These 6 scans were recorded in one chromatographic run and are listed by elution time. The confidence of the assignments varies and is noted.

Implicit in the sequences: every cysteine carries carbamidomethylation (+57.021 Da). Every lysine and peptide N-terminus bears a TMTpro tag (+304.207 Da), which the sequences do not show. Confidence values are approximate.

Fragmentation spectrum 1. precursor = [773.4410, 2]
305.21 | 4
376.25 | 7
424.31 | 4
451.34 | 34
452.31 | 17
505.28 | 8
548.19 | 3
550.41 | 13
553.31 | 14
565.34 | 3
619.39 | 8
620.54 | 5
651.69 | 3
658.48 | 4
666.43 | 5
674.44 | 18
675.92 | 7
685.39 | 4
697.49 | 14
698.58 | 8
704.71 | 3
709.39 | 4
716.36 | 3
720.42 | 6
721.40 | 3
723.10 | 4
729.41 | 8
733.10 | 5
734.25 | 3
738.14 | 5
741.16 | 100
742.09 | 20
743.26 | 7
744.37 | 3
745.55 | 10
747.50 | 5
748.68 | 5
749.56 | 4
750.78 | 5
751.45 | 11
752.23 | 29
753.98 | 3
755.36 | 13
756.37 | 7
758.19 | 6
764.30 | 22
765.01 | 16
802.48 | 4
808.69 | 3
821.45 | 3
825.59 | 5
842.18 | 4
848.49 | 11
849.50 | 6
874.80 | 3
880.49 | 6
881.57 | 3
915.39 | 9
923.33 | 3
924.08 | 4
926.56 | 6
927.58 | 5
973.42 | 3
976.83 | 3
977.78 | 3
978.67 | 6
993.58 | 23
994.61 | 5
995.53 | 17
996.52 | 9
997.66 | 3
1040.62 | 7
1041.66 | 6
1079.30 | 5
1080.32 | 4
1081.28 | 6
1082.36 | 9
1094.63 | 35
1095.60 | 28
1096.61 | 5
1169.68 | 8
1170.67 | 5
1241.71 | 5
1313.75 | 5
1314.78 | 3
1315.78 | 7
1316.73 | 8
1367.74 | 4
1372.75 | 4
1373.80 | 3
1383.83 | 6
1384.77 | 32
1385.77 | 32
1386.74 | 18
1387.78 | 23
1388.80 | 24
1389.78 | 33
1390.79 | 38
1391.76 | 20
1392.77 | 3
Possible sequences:
- AEN[Deamidated]TQFVK (prob. 0.80)
Fragment assignments: 376.25 [b1], 451.34 [y1], 505.28 [b2], 550.41 [y2], 697.49 [y3], 698.58 [y3 13C], 764.30 [precursor-H2O²⁺], 825.59 [y4], 926.56 [y5]

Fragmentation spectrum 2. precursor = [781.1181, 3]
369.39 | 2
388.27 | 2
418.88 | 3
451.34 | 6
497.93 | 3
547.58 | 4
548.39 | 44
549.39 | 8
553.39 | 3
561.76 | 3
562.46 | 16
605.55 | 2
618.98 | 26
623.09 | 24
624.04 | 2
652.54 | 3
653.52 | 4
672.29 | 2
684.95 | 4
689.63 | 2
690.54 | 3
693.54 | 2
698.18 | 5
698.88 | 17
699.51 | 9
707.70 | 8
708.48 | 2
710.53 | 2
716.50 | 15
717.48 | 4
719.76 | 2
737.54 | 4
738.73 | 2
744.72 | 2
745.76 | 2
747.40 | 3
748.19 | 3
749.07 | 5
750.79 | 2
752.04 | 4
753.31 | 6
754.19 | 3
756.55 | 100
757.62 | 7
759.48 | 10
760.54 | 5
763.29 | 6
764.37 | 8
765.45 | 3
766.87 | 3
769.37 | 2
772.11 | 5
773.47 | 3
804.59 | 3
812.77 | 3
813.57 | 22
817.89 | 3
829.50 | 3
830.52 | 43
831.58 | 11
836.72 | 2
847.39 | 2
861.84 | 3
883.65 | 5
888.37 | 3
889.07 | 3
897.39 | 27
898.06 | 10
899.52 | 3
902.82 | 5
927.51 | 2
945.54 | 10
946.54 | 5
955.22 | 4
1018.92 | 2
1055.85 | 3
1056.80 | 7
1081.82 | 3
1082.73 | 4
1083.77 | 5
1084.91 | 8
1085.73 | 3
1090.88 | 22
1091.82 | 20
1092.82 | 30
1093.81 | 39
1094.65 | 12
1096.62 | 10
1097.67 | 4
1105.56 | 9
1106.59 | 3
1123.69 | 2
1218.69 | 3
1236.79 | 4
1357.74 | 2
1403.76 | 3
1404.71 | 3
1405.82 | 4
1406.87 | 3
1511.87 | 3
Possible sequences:
- KVGTEICN[Deamidated]GGPAPK (prob. 0.99)
Theoretical neutral mass: 2340.3293 Da
Bond coverage: 10 of 13
Residues the ladder does not order: G3-E5, P11-A12
Fragment assignments: 451.34 [y1], 548.39 [y2], 549.39 [y2 13C], 562.46 [b5²⁺], 618.98 [b6²⁺], 698.88 [b7²⁺], 716.50 [y4], 717.48 [y4 13C], 737.54 [b1], 738.73 [b1 13C], 756.55 [b8²⁺], 773.47 [y5], 813.57 [b10²⁺], 830.52 [y6], 831.58 [y6 13C], 836.72 [b2], 897.39 [b12²⁺], 945.54 [y7], 946.54 [y7 13C], 1105.56 [y8], 1106.59 [y8 13C], 1123.69 [b5], 1218.69 [y9], 1236.79 [b6], 1511.87 [b8]

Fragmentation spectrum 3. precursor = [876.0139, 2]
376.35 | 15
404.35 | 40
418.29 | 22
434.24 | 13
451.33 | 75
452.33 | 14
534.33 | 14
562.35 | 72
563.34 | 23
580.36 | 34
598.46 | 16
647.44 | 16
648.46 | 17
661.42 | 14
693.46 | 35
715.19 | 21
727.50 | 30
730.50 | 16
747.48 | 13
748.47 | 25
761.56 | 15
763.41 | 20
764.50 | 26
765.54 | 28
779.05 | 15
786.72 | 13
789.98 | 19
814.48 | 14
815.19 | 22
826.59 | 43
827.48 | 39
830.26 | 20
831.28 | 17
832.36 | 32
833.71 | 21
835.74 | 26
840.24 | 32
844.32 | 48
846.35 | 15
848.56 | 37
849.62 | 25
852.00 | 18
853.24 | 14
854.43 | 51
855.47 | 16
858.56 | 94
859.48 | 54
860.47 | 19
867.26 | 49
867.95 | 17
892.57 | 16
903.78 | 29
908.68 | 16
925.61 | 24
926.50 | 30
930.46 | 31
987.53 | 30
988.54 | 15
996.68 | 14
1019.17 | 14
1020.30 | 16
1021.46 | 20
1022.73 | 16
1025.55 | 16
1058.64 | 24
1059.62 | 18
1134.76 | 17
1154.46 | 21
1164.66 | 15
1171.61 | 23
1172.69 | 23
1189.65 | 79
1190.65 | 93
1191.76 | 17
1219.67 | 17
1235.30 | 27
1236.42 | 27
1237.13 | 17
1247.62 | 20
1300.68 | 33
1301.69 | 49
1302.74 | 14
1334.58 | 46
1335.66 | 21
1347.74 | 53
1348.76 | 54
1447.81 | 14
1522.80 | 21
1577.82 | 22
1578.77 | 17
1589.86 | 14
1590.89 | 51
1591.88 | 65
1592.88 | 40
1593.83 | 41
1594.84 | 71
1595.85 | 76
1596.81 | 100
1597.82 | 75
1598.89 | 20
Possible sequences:
- VGTPAEQALEK (prob. 0.99)
Theoretical neutral mass: 1750.0122 Da
Bond coverage: 8 of 10
Residues the ladder does not order: G2-T3, P4-A5
Fragment assignments: 376.35 [a1], 404.35 [b1], 434.24 [y1-NH3], 451.33 [y1], 452.33 [y1 13C], 534.33 [a3], 562.35 [b3], 580.36 [y2], 693.46 [y3], 730.50 [b5], 747.48 [y4-NH3], 764.50 [y4], 867.26 [precursor-H2O²⁺], 892.57 [y5], 987.53 [b7], 988.54 [b7 13C], 1021.46 [y6], 1058.64 [b8], 1059.62 [b8 13C], 1171.61 [b9], 1172.69 [y8-NH3], 1189.65 [y8], 1300.68 [b10], 1347.74 [y10], 1348.76 [y10 13C]

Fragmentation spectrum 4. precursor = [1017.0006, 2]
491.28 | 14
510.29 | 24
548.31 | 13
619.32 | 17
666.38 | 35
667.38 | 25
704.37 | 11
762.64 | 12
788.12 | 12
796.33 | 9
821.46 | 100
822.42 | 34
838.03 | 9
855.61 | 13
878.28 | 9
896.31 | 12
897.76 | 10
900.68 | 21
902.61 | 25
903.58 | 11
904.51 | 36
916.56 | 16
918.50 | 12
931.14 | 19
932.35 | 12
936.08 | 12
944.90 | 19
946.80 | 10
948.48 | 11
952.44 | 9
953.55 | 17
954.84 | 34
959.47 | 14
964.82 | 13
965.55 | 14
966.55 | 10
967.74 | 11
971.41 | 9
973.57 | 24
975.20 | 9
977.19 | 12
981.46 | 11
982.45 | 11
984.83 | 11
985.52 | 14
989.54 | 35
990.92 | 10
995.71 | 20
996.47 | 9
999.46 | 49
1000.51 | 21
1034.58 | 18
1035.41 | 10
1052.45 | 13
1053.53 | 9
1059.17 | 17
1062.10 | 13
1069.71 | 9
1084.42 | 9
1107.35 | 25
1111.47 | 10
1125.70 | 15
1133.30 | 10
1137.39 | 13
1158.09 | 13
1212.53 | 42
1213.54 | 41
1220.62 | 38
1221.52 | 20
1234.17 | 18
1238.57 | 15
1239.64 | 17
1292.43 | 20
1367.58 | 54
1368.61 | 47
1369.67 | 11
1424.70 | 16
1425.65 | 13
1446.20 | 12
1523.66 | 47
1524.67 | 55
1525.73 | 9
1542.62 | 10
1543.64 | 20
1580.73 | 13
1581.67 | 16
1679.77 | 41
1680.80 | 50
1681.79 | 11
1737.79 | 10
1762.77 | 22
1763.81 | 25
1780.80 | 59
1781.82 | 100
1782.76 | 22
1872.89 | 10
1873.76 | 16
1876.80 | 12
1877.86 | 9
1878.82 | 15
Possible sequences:
- SVGASDGSSWEGVGVTPH (prob. 0.99)
Theoretical neutral mass: 2031.9822 Da
Bond coverage: 14 of 17
Residues the ladder does not order: S1-V2, S5-D6, P17-H18
Fragment assignments: 491.28 [b2], 510.29 [y5], 548.31 [b3], 619.32 [b4], 666.38 [y7], 821.46 [b6 or y17²⁺], 878.28 [b7], 965.55 [b8], 966.55 [b8 13C], 981.46 [y9], 1052.45 [b9], 1053.53 [b9 13C], 1212.53 [y12], 1220.62 [b10-H2O], 1221.52 [b10-H2O 13C], 1238.57 [b10], 1367.58 [b11], 1368.61 [b11 13C], 1424.70 [b12], 1425.65 [b12 13C], 1523.66 [b13], 1542.62 [y16], 1580.73 [b14], 1581.67 [b14 13C], 1679.77 [b15], 1680.80 [b15 13C], 1762.77 [b16-H2O], 1763.81 [b16-H2O 13C], 1780.80 [b16]

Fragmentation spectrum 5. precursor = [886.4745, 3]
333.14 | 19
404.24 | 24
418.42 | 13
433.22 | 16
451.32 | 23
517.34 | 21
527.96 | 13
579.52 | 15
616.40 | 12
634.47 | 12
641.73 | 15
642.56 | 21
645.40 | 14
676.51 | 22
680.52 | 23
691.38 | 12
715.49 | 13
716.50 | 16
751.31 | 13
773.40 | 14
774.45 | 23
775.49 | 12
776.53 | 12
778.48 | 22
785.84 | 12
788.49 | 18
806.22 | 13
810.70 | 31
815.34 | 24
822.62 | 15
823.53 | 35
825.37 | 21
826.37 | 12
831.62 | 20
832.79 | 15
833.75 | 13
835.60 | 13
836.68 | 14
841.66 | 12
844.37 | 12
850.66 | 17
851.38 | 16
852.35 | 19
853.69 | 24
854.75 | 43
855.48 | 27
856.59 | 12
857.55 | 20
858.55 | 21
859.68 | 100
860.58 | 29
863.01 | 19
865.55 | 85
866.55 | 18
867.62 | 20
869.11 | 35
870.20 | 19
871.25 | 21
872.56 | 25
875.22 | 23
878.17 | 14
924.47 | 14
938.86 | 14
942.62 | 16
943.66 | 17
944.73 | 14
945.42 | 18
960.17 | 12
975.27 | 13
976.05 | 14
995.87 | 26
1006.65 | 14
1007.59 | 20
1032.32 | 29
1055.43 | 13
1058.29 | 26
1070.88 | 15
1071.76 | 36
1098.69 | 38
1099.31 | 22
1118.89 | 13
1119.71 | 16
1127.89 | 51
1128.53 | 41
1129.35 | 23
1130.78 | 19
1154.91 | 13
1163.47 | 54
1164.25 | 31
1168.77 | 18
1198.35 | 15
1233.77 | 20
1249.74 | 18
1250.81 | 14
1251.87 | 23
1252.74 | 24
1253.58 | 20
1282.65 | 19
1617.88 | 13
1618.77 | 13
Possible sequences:
- QPTPVN[Deamidated]IRASMQQQQQLASAR (prob. 0.70)
Fragment assignments: 333.14 [y3], 404.24 [y4], 433.22 [b1], 517.34 [y5], 579.52 [y10²⁺], 645.40 [y6], 676.51 [b10-H2O²⁺ or y18³⁺], 773.40 [y7], 858.55 [y15²⁺], 924.47 [b6-H2O], 942.62 [b6], 1127.89 [b17²⁺], 1163.47 [b18²⁺], 1282.65 [b9]

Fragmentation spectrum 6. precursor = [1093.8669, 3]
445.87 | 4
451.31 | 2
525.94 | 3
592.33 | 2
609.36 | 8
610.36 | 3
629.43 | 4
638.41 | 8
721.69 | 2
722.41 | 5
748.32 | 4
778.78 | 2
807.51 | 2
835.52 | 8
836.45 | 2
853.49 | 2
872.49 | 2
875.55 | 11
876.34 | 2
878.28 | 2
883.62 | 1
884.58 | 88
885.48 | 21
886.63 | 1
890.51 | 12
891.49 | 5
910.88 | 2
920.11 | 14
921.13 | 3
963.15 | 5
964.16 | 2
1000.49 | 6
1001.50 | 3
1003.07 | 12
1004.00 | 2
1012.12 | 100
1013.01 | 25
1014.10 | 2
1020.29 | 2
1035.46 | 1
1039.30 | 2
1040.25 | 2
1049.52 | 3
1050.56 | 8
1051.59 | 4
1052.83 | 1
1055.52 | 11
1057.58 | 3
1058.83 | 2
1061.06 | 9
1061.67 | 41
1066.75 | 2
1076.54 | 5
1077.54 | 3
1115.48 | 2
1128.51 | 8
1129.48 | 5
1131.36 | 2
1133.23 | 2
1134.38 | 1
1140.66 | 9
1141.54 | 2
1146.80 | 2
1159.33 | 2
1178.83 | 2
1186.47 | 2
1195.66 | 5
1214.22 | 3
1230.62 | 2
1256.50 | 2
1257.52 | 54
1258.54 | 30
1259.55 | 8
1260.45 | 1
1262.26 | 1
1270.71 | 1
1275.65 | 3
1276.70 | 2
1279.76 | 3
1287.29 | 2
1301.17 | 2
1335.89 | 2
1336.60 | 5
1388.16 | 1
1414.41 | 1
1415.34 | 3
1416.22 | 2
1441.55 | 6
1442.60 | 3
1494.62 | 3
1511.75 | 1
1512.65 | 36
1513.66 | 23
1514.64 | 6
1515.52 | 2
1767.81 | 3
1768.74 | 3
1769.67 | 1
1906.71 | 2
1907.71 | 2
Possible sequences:
- FDDIFGSSFSSDPFNFNSQNGVNK as its M+1 isotope (prob. 0.25)
- FDDIFGSSFSSDPFN[Deamidated]FNSQNGVNK (prob. 0.10)
Either deamidation, or the instrument picked a heavier isotope.
Fragment assignments (best match): 525.94 [y7²⁺], 1050.56 [y7], 1051.59 [y7 13C], 1140.66 [y18²⁺], 1279.76 [b20²⁺], 1494.62 [b11]

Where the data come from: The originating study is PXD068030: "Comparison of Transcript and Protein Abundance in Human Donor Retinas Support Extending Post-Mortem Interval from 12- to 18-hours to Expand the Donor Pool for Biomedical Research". This sample is of Homo sapiens origin. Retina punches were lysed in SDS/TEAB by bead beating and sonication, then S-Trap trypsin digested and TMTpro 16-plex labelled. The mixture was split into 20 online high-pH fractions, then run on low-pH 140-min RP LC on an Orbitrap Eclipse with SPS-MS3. Sample details: material: retina (macular punch inferior to fovea); mixed in multiplex: post-mortem interval 12 h and 18 h, 7 donors; fraction: high pH fraction 25% acetonitrile. The sample was digested using trypsin. Acquisition details: instrument Orbitrap Eclipse, fragmentation CID. Fragment masses are of low resolution, good to about 0.5 m/z.